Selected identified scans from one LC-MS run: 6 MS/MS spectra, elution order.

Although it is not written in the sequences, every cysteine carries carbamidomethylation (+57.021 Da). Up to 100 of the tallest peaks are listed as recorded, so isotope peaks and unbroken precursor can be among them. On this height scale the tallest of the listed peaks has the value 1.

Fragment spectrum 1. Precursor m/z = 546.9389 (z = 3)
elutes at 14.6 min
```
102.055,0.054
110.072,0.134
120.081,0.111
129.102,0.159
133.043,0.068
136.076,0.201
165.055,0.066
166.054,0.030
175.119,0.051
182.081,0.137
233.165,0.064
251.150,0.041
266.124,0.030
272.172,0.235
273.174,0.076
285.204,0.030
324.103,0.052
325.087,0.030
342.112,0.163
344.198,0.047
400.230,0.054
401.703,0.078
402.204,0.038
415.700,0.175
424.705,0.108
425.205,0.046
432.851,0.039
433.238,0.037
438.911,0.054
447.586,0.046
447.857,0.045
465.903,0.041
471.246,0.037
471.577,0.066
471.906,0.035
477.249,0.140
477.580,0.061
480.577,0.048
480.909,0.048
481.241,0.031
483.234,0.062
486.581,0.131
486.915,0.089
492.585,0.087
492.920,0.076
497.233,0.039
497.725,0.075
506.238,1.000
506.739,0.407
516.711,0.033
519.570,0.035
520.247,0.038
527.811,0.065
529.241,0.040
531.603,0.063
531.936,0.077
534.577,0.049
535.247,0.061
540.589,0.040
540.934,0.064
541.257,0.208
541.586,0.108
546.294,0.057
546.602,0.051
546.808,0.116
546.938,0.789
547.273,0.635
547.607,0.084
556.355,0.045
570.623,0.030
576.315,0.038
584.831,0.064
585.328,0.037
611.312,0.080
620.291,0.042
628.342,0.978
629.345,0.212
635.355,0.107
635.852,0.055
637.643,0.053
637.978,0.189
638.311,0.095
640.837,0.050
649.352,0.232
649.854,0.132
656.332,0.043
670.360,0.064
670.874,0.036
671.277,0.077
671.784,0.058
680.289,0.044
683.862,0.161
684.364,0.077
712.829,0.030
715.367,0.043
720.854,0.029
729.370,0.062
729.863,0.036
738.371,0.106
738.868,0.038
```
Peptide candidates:
1) KRDLDARAKNECY, 99%
PTMs: only the fixed ones; Taxon: Homo sapiens; Measured neutral mass: 1637.795 Da
Annotated peaks: 102.055 Imm-E, 133.043 Imm-C(cam), 136.076 Imm-Y, 182.081 y1, 285.204 b2, 324.103 y2-H2O, 342.112 y2, 400.230 b3, 497.233 y8-H2O(2+), 497.725 y8-NH3(2+), 506.238 y8(2+), 506.739 y8(2+) M+1, 527.811 b9(2+), 540.934 p-H2O(3+), 546.938 p(3+), 547.273 p(3+) M+1, 547.607 p(3+) M+2, 576.315 b10-NH3(2+), 584.831 b10(2+), 585.328 b10(2+) M+1, 611.312 b5-NH3, 620.291 y10(2+), 628.342 b5, 629.345 b5 M+1, 640.837 b11-NH3(2+), 649.352 b11(2+), 649.854 b11(2+) M+1, 720.854 b12-NH3(2+), 729.370 b12(2+)

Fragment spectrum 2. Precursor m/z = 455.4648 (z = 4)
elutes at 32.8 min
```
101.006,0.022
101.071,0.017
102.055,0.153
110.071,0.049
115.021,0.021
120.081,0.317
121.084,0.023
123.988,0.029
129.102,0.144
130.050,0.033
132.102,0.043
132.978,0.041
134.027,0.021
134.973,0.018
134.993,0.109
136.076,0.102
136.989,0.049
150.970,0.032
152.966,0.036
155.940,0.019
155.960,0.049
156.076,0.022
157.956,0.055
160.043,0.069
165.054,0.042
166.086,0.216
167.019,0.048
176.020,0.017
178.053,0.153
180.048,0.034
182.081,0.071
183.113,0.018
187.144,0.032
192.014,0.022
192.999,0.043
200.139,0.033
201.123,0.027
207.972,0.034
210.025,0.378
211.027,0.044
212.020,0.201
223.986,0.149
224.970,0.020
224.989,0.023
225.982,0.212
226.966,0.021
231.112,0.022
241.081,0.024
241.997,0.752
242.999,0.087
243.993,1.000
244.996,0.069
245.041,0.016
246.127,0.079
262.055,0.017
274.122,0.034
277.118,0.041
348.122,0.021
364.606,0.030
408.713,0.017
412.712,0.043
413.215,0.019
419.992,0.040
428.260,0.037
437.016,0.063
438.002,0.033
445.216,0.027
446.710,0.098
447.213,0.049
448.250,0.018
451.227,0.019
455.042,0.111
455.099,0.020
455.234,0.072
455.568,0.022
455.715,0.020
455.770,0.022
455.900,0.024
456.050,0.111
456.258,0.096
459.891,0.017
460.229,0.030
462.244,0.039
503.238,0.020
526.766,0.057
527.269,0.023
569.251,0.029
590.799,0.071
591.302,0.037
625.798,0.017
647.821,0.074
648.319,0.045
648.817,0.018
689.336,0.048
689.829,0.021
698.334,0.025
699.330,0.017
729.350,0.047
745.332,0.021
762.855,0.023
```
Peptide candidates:
1) RCKIEHVEQNTEEF, 99%
PTMs: only the fixed ones; Taxon: Homo sapiens; Measured neutral mass: 1817.830 Da
Annotated peaks: 101.071 Imm-Q, 102.055 Imm-E, 110.071 Imm-H, 120.081 Imm-F, 121.084 Imm-F M+1, 166.086 y1, 277.118 y2-H2O, 412.712 b6(2+), 413.215 b6(2+) M+1, 462.244 b7(2+), 526.766 b8(2+), 527.269 b8(2+) M+1, 590.799 b9(2+), 591.302 b9(2+) M+1, 647.821 b10(2+), 648.319 b10(2+) M+1, 648.817 b10(2+) M+2, 689.336 b11-H2O(2+), 689.829 b11-NH3(2+), 698.334 b11(2+), 762.855 b12(2+)

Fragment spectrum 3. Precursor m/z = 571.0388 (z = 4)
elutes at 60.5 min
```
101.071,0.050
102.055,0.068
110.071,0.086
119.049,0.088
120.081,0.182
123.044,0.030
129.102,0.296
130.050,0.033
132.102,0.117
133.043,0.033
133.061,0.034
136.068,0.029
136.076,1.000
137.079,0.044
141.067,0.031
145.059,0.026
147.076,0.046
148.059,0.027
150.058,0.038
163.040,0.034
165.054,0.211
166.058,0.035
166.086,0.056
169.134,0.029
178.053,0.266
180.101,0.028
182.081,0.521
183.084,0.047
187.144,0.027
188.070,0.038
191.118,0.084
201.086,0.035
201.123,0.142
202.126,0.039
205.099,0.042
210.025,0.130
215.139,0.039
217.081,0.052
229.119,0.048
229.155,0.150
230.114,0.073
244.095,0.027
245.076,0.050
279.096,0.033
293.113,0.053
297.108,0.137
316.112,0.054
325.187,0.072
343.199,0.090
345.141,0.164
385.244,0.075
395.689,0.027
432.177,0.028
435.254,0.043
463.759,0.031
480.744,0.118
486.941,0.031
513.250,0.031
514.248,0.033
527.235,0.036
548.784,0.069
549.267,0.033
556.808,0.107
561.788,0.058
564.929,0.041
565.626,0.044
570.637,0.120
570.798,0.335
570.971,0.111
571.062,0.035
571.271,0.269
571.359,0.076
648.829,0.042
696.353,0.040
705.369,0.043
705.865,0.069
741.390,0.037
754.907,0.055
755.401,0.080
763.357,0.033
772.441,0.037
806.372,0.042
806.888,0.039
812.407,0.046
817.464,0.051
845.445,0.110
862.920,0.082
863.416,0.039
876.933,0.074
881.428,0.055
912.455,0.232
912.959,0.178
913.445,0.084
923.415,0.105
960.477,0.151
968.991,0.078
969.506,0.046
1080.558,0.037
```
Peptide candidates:
1) KGPAPRETKDTDIVDEAIYY, 90%
PTMs: none; Taxon: Homo sapiens; Measured neutral mass: 2280.126 Da
Annotated peaks: 102.055 Imm-E, 136.076 Imm-Y, 137.079 Imm-Y M+1, 182.081 y1, 183.084 y1 M+1, 316.112 int(DEA), 345.141 y2, 648.829 b12(2+), 696.353 b13-H2O(2+), 705.369 b13(2+), 705.865 b13(2+) M+1, 754.907 b14(2+), 812.407 b15(2+), 876.933 b16(2+), 912.455 b17(2+), 912.959 b17(2+) M+1, 960.477 b18-NH3(2+), 968.991 b18(2+), 1080.558 b10

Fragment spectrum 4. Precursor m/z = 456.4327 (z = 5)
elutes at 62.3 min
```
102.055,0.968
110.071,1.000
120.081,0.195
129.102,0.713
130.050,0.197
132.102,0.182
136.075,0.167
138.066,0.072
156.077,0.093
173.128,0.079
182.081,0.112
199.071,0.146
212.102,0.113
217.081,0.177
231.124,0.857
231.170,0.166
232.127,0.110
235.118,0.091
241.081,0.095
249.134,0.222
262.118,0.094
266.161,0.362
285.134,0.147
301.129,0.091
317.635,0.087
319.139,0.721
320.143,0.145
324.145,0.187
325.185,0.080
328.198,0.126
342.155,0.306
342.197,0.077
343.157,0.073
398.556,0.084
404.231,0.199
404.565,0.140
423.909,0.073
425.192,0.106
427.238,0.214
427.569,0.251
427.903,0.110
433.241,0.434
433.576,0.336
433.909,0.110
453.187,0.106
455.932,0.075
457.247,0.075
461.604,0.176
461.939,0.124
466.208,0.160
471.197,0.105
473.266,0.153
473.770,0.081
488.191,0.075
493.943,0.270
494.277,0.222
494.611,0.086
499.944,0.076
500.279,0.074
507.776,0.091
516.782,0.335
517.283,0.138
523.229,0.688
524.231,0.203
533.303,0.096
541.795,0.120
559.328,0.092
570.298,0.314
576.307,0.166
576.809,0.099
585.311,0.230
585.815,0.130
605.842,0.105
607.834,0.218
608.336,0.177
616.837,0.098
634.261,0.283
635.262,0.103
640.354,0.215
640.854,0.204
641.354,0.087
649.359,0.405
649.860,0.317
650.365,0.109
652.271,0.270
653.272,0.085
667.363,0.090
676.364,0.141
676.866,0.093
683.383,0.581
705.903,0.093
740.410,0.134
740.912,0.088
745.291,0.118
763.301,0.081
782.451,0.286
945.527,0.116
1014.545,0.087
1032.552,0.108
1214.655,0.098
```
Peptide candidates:
1) KHPNIVRLHDSISEEGFHY, 99%
PTMs: none; Measured neutral mass: 2277.127 Da
Annotated peaks: 102.055 Imm-E, 110.071 Imm-H, 120.081 Imm-F, 136.075 Imm-Y, 182.081 y1, 249.134 b2-NH3, 262.118 y4(2+), 266.161 b2, 301.129 y2-H2O, 317.635 y5-H2O(2+), 319.139 y2, 320.143 y2 M+1, 325.185 int(PNI), 342.155 int(GFH), 343.157 int(GFH) M+1, 404.231 b10(3+), 404.565 b10(3+) M+1, 433.241 b11(3+), 433.576 b11(3+) M+1, 433.909 b11(3+) M+2, 466.208 y3, 471.197 int(EGFH), 499.944 b13(3+), 500.279 b13(3+) M+1, 523.229 y4, 524.231 y4 M+1, 605.842 b10(2+), 634.261 y5-H2O, 635.262 y5-H2O M+1, 640.354 b11-H2O(2+), 640.854 b11-H2O(2+) M+1, 641.354 b11-H2O(2+) M+2, 649.359 b11(2+), 649.860 b11(2+) M+1, 650.365 b11(2+) M+2, 652.271 y5, 653.272 y5 M+1, 705.903 b12(2+), 740.410 b13-H2O(2+), 740.912 b13-H2O(2+) M+1, 763.301 y6-H2O

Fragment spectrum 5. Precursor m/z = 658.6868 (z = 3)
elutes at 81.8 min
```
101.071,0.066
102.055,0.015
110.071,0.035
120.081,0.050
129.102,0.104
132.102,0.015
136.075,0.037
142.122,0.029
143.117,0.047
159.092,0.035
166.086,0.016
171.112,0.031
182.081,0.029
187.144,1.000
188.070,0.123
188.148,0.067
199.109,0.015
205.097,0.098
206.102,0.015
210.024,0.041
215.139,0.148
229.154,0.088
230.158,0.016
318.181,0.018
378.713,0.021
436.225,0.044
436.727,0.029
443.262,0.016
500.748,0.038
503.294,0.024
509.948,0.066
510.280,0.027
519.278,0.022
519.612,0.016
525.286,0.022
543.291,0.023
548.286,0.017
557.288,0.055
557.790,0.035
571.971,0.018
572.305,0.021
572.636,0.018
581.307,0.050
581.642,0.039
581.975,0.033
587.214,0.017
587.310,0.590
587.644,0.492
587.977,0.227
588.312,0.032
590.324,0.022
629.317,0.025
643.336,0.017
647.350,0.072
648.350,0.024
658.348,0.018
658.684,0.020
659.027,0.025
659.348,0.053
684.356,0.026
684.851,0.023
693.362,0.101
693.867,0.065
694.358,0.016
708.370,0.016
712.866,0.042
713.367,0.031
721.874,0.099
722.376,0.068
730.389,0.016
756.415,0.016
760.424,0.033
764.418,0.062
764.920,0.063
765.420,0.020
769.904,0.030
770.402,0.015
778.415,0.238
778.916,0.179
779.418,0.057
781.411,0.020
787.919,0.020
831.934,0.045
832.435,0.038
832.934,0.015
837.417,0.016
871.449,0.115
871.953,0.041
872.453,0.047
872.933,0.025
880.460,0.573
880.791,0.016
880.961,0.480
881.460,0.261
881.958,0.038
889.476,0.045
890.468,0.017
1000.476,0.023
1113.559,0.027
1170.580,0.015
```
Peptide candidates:
1) TIPTCRKLDELGSKGLW, 99%
PTMs: only the fixed ones; Taxon: Homo sapiens; Measured neutral mass: 1973.039 Da
Annotated peaks: 102.055 Imm-E, 143.117 int(LG-CO), 159.092 Imm-W, 171.112 int(LG), 187.144 a2, 188.148 a2 M+1, 199.109 int(PT), 205.097 y1, 206.102 y1 M+1, 215.139 b2, 318.181 y2, 503.294 y4, 543.291 b9(2+), 587.310 y15(3+), 587.644 y15(3+) M+1, 587.977 y15(3+) M+2, 588.312 y15(3+) M+3, 590.324 y5, 643.336 int(PTCRK), 647.350 y6, 648.350 y6 M+1, 658.684 p(3+), 684.356 b12-NH3(2+), 756.415 int(PTCRKL), 781.411 y13(2+), 831.934 y14(2+), 832.435 y14(2+) M+1, 832.934 y14(2+) M+2, 871.449 y15-H2O(2+), 871.953 y15-H2O(2+) M+1, 872.453 y15-H2O(2+) M+2, 880.460 y15(2+), 880.961 y15(2+) M+1, 881.460 y15(2+) M+2, 881.958 y15(2+) M+3, 889.476 y8

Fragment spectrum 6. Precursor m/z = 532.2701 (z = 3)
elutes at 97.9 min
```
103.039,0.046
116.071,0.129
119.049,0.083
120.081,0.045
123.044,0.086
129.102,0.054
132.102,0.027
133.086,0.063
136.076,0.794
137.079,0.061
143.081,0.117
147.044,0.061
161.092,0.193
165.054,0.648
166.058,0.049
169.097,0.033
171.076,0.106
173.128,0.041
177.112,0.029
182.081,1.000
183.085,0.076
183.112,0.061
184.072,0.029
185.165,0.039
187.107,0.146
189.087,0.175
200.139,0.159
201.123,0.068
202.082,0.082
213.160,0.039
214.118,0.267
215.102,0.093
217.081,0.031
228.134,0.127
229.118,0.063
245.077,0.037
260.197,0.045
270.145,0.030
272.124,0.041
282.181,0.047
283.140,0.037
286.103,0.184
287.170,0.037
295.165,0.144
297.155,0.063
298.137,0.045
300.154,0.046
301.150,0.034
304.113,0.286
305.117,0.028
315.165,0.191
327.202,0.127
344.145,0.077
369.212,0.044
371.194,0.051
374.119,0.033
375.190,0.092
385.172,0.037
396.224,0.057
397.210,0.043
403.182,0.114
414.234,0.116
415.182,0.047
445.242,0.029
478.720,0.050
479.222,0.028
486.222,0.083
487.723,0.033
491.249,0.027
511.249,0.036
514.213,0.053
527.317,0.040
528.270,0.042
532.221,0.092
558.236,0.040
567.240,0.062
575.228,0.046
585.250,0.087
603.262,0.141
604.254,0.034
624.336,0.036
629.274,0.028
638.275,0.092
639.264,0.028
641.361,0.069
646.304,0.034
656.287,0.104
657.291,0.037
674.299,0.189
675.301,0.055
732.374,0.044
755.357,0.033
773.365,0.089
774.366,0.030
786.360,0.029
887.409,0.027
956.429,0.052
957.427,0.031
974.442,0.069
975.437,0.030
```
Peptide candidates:
1) STDVEAAVNSLVNLY, 99%
PTMs: none; Taxon: Homo sapiens; Measured neutral mass: 1593.788 Da
Annotated peaks: 136.076 Imm-Y, 137.079 Imm-Y M+1, 143.081 int(AA), 161.092 a2, 171.076 b2-H2O, 173.128 int(SL-CO), 182.081 y1, 183.085 y1 M+1, 183.112 int(SL-H2O), 184.072 int(NS-H2O), 185.165 int(LV-CO), 187.107 int(DV-CO), 189.087 b2, 200.139 int(NL-CO), 201.123 int(SL), 202.082 int(NS), 213.160 int(LV), 214.118 int(VN), 215.102 int(DV), 217.081 int(TD), 228.134 int(NL), 229.118 int(VE), 272.124 int(EAA), 283.140 int(VNS-H2O), 286.103 b3-H2O, 295.165 y2, 297.155 int(NSL-H2O), 300.154 int(VEA), 301.150 int(VNS), 304.113 b3, 305.117 b3 M+1, 315.165 int(NSL), 327.202 int(LVN), 344.145 int(DVE), 371.194 int(VEAA), 375.190 a4, 385.172 b4-H2O, 403.182 b4, 414.234 int(VNSL), 415.182 int(DVEA), 491.249 y4-NH3, 514.213 b5-H2O, 585.250 b6-H2O, 603.262 b6, 646.304 a7, 656.287 b7-H2O, 657.291 b7-H2O M+1, 674.299 b7, 675.301 b7 M+1, 755.357 b8-H2O, 773.365 b8, 774.366 b8 M+1, 887.409 b9, 956.429 b10-H2O, 957.427 b10-H2O M+1, 974.442 b10, 975.437 b10 M+1

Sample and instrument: In terms of species, the sample is from Homo sapiens. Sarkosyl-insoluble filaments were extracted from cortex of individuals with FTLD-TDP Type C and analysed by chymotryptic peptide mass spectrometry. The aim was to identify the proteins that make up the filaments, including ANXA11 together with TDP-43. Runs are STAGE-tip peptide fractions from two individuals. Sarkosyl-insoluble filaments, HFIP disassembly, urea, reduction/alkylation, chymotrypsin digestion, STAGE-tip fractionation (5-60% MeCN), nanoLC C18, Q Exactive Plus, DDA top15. Sample details: material: prefrontal cortex, sarkosyl-insoluble filament extract; clinical group: FTLD-TDP type C; extract: sarkosyl-insoluble, chymotrypsin digest; fraction: 1. Proteins were cut into peptides with chymotrypsin. Tandem mass spectra were obtained on Q Exactive Plus by means of HCD fragmentation.